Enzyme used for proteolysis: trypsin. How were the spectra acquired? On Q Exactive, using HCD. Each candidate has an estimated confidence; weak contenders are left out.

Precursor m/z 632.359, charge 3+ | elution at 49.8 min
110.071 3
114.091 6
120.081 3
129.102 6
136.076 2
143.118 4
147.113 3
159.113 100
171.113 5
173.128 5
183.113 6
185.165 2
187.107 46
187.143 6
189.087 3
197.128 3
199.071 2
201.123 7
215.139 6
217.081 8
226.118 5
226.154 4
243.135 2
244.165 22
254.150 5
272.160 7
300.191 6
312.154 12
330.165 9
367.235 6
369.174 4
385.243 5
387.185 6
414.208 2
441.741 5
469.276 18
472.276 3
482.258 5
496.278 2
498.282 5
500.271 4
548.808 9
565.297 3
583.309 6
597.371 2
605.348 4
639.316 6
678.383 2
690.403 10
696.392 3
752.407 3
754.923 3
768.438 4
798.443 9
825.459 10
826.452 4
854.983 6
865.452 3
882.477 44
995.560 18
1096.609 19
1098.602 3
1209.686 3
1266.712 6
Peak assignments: 159.113 [a2], 187.107 [b2], 882.477 [y9], 244.165 [y2], 1096.609 [y11], 995.560 [y10], 469.276 [y4], 312.154 [internal LSE-H2O], 825.459 [y8], 690.403 [y14++], 548.808 [y11++], 330.165 [internal LSE], 798.443 [y16++], 217.081 [internal SE], 201.123 [internal LS], 272.160 [internal GLT], 854.983 [y17++], 187.143 [internal LT-CO], 387.185 [internal SELG], 1266.712 [y13], 215.139 [internal LT], 129.102 [y1-H2O], 183.113 [internal LS-H2O], 300.191 [b3], 441.741 [y9++], 226.118 [internal PQ], 173.128 [internal LS-CO], 254.150 [internal GLT-H2O], 498.282 [y10++], 171.113 [internal LG], 385.243 [internal LGLT], 768.438 [y7], 226.154 [y2-H2O], 826.452 [b17++], 605.348 [y12++], 143.118 [internal LG-CO], 189.087 [internal SE-CO], 147.113 [y1], 1209.686 [y12], 865.452 [y9-NH3], 197.128 [internal LT-H2O], 754.923 [y15++], 199.071 [internal SE-H2O], 597.371 [y5], 243.135 [internal EL]
First choice: SVLSELGLTLGGGNKPQPK (0.99)
Mods: none
Chemical formula: C83H143N23O27
Calculated monoisotopic mass: 1894.0524 Da
Bonds covered: 15 of 18
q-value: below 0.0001